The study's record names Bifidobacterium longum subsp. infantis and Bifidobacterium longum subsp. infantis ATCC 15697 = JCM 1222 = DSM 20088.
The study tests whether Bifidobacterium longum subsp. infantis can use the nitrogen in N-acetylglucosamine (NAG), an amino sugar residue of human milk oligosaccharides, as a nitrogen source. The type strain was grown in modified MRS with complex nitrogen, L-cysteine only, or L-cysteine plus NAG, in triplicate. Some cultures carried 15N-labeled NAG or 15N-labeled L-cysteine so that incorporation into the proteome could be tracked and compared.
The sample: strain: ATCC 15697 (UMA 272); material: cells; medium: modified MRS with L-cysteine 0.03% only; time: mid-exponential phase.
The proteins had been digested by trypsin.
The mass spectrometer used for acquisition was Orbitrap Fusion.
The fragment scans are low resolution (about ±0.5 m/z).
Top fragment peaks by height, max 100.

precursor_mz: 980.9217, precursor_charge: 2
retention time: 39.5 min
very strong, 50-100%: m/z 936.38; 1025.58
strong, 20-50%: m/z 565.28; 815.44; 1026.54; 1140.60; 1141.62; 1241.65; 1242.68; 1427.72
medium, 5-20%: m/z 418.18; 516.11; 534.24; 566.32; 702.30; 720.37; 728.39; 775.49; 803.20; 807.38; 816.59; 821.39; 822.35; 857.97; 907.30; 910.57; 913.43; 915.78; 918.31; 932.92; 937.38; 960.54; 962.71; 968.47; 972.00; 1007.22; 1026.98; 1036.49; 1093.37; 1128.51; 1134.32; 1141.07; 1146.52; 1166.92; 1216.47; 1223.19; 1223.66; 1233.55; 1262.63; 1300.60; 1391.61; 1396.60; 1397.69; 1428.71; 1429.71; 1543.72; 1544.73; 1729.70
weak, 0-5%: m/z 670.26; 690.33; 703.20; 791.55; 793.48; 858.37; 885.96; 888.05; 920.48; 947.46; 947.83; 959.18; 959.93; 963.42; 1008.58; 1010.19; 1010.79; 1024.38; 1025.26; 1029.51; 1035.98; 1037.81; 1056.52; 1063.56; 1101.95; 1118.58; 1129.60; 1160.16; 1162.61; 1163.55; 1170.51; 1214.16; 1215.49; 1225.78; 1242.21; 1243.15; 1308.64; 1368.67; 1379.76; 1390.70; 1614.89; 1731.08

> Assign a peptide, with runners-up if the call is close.
1. MDTGEWTDPISYFADGR: 0.99

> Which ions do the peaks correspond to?
418.18 y4+, 565.28 y5+, 728.39 y6+, 815.44 y7+, 1025.58 y9+, 1140.60 y10+, 1241.65 y11+, 1427.72 y12+, 807.38 y14++, 857.97 y15++, 534.24 b5+, 720.37 b6+, 821.39 b7+, 936.38 b8+, 1146.52 b10+, 1233.55 b11+, 1396.60 b12+, 1543.72 b13+, 1729.70 b15+, 910.57 y8-H2O+, 1008.58 y9-NH3+, 1223.66 y11-H2O+, 516.11 b5-H2O+, 702.30 b6-H2O+, 918.31 b8-H2O+, 1128.51 b10-H2O+, 1215.49 b11-H2O+, 1118.58 a10+, 1368.67 a12+, 972.00 p-H2O++, 566.32 y5+ isotope, 816.59 y7+ isotope, 822.35 b7+ isotope, 937.38 b8+ isotope, 1026.54 y9+ isotope, 1129.60 b10-H2O+ isotope, 1397.69 b12+ isotope, 1428.71 y12+ isotope, 1544.73 b13+ isotope

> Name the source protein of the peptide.
Fructosamine kinase (Blon_1150, B7GR10, Bifidobacterium longum), residues 103 to 119.

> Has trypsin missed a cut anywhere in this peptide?
No missed cleavages.

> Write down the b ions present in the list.
b5, b6, b7, b8, b10, b11, b12, b13 and b15.

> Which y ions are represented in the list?
y4, y5, y6, y7, y9, y10, y11, y12, y14 and y15.